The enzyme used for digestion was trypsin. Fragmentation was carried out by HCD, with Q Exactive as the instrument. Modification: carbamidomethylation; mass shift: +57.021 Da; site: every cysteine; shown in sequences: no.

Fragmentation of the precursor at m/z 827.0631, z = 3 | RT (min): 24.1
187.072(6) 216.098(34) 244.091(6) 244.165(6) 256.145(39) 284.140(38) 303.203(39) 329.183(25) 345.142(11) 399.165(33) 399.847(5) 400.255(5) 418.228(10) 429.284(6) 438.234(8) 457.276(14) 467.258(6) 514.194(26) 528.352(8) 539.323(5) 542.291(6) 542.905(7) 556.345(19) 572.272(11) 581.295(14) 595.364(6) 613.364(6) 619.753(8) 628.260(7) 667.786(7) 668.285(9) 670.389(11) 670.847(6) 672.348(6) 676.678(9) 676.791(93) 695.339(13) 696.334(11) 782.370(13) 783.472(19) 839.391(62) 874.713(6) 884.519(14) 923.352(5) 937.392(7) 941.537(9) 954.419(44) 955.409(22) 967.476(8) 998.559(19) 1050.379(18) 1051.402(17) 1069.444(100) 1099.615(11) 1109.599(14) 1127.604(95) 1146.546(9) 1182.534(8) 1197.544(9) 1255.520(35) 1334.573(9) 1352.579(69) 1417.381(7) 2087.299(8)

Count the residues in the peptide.
The peptide has 24 residues.

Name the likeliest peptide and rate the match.
KSQLVGGLTGGEPWDDGSNYDGVK
P(correct): 99%

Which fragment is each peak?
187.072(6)[internal GE] 216.098(34)[internal SQ] 244.091(6)[internal GGE] 244.165(6)[unassigned] 256.145(39)[internal PW-CO] 284.140(38)[internal PW] 303.203(39)[y3] 329.183(25)[internal SQL] 345.142(11)[internal TGGE] 399.165(33)[internal PWD] 399.847(5)[unassigned] 400.255(5)[unassigned] 418.228(10)[y4] 429.284(6)[a4] 438.234(8)[unassigned] 457.276(14)[b4] 467.258(6)[unassigned] 514.194(26)[internal PWDD] 528.352(8)[a5] 539.323(5)[b5-NH3] 542.291(6)[unassigned] 542.905(7)[unassigned] 556.345(19)[b5] 572.272(11)[unassigned] 581.295(14)[y5] 595.364(6)[b6-H2O] 613.364(6)[b6] 619.753(8)[y11-NH3++] 628.260(7)[y11++] 667.786(7)[y12-H2O++] 668.285(9)[y12-NH3++] 670.389(11)[b7] 670.847(6)[unassigned] 672.348(6)[unassigned] 676.678(9)[unassigned] 676.791(93)[y12++] 695.339(13)[y6] 696.334(11)[unassigned] 782.370(13)[y7] 783.472(19)[b8] 839.391(62)[y8] 874.713(6)[unassigned] 884.519(14)[b9] 923.352(5)[unassigned] 937.392(7)[y9-NH3] 941.537(9)[b10] 954.419(44)[y9] 955.409(22)[unassigned] 967.476(8)[unassigned] 998.559(19)[b11] 1050.379(18)[unassigned] 1051.402(17)[unassigned] 1069.444(100)[y10] 1099.615(11)[a12] 1109.599(14)[b12-H2O] 1127.604(95)[b12] 1146.546(9)[unassigned] 1182.534(8)[unassigned] 1197.544(9)[unassigned] 1255.520(35)[y11] 1334.573(9)[y12-H2O] 1352.579(69)[y12] 1417.381(7)[unassigned] 2087.299(8)[unassigned]

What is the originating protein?
Jacalin-related lectin 10 (JAL10, Q8GWI7, Arabidopsis thaliana), residues 170 to 193; number of other genes with the same peptide: 4.

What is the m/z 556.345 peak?
At m/z 556.345: b5, corresponding to the first 5 residues (KSQLV), charge 1+.

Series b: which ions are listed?
b4, b5, b6, b7, b8, b9, b10, b11 and b12.